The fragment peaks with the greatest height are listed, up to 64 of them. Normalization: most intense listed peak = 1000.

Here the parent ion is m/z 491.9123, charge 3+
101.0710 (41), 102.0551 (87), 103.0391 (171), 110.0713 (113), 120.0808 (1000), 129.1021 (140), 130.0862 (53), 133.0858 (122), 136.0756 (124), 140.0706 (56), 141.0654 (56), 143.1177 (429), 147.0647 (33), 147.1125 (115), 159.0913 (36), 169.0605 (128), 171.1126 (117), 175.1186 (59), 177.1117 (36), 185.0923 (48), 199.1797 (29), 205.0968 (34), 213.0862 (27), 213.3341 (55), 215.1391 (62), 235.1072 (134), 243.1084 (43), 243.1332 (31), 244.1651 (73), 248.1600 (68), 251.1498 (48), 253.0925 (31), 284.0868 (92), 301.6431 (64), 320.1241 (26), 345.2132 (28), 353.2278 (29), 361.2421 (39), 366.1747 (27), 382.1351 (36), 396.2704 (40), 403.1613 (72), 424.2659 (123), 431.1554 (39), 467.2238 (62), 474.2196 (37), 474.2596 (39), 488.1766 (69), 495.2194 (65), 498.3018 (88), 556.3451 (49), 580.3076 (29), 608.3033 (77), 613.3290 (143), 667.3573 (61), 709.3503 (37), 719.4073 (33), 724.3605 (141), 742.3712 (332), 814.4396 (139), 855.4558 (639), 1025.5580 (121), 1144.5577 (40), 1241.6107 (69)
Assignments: [(102.0551, "a_1"), (110.0713, "immonium H"), (120.0808, "immonium F"), (129.1021, "y_1-H2O"), (130.0862, "y_1-NH3"), (143.1177, "internal GI-CO"), (147.1125, "y_1"), (169.0605, "b_2-H2O"), (171.1126, "internal GI"), (205.0968, "internal FG"), (215.1391, "internal LT"), (243.1332, "internal LE"), (248.1600, "y_2"), (251.1498, "internal HL"), (253.0925, "internal DH"), (284.0868, "b_3-H2O"), (320.1241, "internal GDF"), (361.2421, "y_3"), (366.1747, "internal DHL"), (382.1351, "internal EDH"), (431.1554, "b_4-H2O"), (467.2238, "internal DHLT"), (488.1766, "b_5-H2O"), (495.2194, "internal LEDH"), (498.3018, "y_4"), (613.3290, "y_5"), (724.3605, "y_6-H2O"), (742.3712, "y_6"), (855.4558, "y_7"), (1025.5580, "y_9")]
Peptide call: EGDFGILEDHLTK (prob. 99%)
Chemical formula: C65H100N16O23
Calculated mass: 1472.7147 Da
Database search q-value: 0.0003
Neutral mass: 1472.715 Da

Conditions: Organism of origin: Xenopus laevis. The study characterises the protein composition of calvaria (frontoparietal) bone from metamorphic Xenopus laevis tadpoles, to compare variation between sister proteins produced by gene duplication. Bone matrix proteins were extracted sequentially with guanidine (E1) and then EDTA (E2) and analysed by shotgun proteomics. The sample: material: calvaria bone (frontoparietal); time: stage NF60 (metamorphic tadpole). The sample was digested using trypsin. The experiment used Q Exactive HF-X as its mass spectrometer. Fragment m/z values are singly charged equivalents where a charge could be assigned, and as recorded otherwise.